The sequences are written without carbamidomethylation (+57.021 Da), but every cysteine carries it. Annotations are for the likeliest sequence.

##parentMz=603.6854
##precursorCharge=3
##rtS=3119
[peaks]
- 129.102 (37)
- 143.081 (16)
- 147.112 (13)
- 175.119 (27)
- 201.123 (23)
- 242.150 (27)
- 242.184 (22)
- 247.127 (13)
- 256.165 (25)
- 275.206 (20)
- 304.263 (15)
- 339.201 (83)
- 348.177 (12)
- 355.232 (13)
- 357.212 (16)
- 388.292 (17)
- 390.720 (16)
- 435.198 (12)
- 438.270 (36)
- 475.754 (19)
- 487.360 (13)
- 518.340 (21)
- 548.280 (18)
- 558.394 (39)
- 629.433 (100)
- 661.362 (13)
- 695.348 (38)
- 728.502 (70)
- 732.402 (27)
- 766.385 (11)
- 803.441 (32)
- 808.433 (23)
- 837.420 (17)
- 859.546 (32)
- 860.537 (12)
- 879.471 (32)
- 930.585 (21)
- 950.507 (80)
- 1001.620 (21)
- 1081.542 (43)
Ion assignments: [(147.11, "y1"), (275.21, "y2"), (388.29, "y3"), (487.36, "y4"), (558.39, "y5"), (629.43, "y6"), (728.50, "y7"), (859.55, "y8"), (930.59, "y9"), (1001.62, "y10"), (695.35, "b6"), (348.18, "b6^2"), (808.43, "b7"), (879.47, "b8"), (950.51, "b9"), (475.75, "b9^2"), (1081.54, "b10"), (129.10, "y1-H2O"), (143.08, "AA internal"), (242.15, "VAA internal"), (242.18, "LK internal"), (256.17, "IAA internal"), (355.23, "AAVL internal"), (435.20, "PAHE internal"), (548.28, "PAHEL internal"), (661.36, "PAHELI internal")]
Peptide candidates:
* FPAHELIAAMVAAVLKK [near certain]
Mods: none | Elemental formula: C85H141N21O20S | Calculated mass: 1808.0382 Da | Intensity explained: 69% | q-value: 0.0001 | Protein: Pyrophosphate--fructose 6-phosphate 1-phosphotransferase (TGGT1_226960, A0A125YKV5) | Taxon: Toxoplasma gondii | Measured neutral mass: 1808.034 Da

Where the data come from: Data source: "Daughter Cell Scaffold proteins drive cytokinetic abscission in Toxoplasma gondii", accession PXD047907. Sample origin: Toxoplasma gondii GT1. The sample: material: tachyzoites. The protein sample was treated with trypsin for digestion. Instrument: Q Exactive.